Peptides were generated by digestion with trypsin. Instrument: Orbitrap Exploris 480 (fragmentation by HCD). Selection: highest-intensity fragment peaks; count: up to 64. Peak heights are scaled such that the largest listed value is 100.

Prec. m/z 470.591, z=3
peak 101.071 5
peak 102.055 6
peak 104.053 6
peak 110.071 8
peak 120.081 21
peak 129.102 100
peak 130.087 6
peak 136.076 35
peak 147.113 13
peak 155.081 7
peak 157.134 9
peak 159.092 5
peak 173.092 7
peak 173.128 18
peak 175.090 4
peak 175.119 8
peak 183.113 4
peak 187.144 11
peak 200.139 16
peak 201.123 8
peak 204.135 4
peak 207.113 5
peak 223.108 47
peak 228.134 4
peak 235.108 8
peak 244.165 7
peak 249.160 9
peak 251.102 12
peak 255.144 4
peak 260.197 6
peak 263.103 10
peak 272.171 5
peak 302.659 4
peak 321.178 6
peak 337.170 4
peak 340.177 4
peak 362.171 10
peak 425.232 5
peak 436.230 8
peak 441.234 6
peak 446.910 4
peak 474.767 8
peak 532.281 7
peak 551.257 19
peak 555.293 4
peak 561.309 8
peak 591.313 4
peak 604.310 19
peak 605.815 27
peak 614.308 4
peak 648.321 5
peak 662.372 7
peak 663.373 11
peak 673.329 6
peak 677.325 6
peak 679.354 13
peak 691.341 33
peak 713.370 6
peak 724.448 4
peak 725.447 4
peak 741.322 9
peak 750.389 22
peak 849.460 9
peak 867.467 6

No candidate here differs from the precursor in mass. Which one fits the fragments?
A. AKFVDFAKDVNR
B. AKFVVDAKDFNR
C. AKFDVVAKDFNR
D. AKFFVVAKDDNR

C, sequence AKFDVVAKDFNR. b and y ions that find a matching peak: 7 for A, 10 for B, 13 for C and 5 for D.

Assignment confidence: confident
Annotated peaks: 120.081: F immonium, 175.119: y1, 183.113: b2-NH3, 200.139: b2, 223.108: b4-NH3(2+), 340.177: y5(2+), 362.171: int(FDV), 425.232: y7(2+), 436.230: y3, 446.910: y11(3+), 474.767: y8(2+), 532.281: y9(2+), 551.257: y4, 561.309: b5, 605.815: y10(2+), 679.354: y5, 750.389: y6, 849.460: y7